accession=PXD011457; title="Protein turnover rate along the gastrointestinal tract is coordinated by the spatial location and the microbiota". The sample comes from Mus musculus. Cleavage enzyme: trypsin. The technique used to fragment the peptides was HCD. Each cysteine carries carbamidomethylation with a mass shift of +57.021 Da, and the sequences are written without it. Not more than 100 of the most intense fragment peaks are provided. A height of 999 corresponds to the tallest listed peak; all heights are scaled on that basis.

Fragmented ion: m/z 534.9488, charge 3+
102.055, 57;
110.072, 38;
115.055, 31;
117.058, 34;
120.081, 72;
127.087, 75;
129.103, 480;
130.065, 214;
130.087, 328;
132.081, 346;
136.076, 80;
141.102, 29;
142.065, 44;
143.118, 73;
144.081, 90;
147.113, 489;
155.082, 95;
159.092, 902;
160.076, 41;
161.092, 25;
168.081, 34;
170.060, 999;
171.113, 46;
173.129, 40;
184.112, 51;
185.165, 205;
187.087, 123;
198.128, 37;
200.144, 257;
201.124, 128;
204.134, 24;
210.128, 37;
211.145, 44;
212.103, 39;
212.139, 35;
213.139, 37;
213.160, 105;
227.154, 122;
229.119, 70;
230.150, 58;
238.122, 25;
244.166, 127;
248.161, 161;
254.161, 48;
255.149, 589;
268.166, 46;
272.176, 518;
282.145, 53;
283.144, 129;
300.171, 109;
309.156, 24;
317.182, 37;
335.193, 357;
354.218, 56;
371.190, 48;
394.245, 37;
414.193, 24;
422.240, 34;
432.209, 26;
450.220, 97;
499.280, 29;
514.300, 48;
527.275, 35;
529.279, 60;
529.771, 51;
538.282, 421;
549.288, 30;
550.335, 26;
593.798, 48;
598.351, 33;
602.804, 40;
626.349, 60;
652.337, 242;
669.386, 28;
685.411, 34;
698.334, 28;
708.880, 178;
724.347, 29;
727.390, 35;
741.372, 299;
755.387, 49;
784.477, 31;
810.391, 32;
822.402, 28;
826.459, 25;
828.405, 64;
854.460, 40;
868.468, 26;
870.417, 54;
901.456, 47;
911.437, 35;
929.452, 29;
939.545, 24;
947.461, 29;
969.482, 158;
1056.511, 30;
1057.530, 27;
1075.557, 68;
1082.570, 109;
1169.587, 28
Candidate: WLVEPRCLVDSTK (high, 99%)
Modified residues: only the fixed ones
Elemental formula: C71H115N19O21S
Calculated monoisotopic mass: 1601.8236 Da
Bond coverage: 10 of 12
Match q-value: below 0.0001
Protein: LLGL scribble cell polarity complex component 2 (Llgl2, Q3TJ91)
Residues: 929-941
Residues the ladder does not order: P5-R6, C7-L8
Peak labels: [(102.06, "imm. E"), (129.10, "y1-H2O"), (130.09, "y1-NH3"), (147.11, "y1"), (159.09, "imm. W"), (230.15, "y2-H2O"), (248.16, "y2"), (272.18, "a2"), (300.17, "b2"), (317.18, "y3-H2O"), (335.19, "y3"), (414.19, "internal-PRC"), (432.21, "y4-H2O"), (450.22, "y4"), (527.28, "internal-PRCL"), (529.77, "y9-NH3++"), (538.28, "y9++"), (549.29, "y5"), (593.80, "y10-H2O++"), (602.80, "y10++"), (626.35, "internal-PRCLV"), (652.34, "y11++"), (708.88, "y12++"), (741.37, "internal-PRCLVD"), (822.40, "y7"), (1075.56, "y9")]